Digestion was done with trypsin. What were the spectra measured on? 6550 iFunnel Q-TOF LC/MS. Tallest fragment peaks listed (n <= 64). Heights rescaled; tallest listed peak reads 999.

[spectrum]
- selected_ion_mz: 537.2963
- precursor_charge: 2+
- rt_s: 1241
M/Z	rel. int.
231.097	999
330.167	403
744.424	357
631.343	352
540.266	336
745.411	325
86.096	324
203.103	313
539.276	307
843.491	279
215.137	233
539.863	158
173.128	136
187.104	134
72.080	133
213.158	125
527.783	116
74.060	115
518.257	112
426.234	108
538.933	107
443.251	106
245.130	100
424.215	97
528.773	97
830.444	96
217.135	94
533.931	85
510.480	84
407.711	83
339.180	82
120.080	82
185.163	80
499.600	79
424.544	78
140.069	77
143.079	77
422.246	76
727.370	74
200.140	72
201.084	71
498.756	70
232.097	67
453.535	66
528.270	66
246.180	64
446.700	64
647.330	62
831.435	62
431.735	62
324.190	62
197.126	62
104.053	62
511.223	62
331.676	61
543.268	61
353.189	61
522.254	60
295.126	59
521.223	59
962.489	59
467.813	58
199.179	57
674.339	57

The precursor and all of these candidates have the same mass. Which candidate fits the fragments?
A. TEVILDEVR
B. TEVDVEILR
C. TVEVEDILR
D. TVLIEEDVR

Option A. The b and y ion matches total 8 for A, 5 for B, 2 for C and 1 for D.

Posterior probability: 95%
Fragment matches: b2 = 231.097, b3 = 330.167, y6 = 744.424, y5 = 631.343, imm(L/I) = 86.096, a2 = 203.103, y7 = 843.491, imm(V) = 72.080, internal VI = 213.158, a1 = 74.060, y4 = 518.257, b4 = 443.251, parent-NH3(2+) = 528.773, internal VI-CO = 185.163, y7(2+) = 422.246